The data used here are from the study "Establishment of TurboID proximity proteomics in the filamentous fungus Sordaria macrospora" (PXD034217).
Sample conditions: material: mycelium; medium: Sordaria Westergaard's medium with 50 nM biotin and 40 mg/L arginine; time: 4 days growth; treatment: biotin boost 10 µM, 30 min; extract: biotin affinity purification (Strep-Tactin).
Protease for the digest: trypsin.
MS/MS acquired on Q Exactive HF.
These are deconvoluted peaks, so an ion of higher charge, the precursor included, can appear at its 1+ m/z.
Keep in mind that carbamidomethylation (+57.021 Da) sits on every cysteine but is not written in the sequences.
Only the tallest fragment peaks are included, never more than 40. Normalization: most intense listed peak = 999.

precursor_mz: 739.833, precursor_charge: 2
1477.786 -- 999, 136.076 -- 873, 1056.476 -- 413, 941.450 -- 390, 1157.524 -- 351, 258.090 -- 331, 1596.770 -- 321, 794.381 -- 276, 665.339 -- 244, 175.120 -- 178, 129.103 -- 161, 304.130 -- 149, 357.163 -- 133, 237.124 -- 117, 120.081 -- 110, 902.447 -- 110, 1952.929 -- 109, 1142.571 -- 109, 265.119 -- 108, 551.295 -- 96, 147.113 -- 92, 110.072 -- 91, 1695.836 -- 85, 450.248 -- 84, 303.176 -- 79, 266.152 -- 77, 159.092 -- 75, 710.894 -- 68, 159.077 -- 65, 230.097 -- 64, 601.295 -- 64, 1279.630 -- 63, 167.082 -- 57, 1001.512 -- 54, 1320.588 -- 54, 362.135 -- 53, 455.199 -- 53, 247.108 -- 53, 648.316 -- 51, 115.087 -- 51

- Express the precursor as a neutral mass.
  The calculation (m/z − 1.00728) × 2 returns 1477.651 Da.

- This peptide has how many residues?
  It contains 12 residues.

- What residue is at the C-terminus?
  R (arginine).

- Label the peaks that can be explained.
  120.081  imm F
136.076  imm Y
159.077  b2
175.120  y1
237.124  internal TY-CO
247.108  internal TY-H2O
265.119  internal TY
303.176  y2
304.130  b3-H2O
450.248  y3
551.295  y4
648.316  y5-NH3
665.339  y5
794.381  y6
941.450  y7
1056.476  y8
1157.524  y9
1320.588  y10

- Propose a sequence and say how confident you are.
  {"GTYTDFENTFQR": "99%"}

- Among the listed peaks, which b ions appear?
  b2.

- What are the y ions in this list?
  y1, y2, y3, y4, y5, y6, y7, y8, y9 and y10.

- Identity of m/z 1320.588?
  The ion y10 accounts for m/z 1320.588: the last 10 residues (YTDFENTFQR), charge 1+.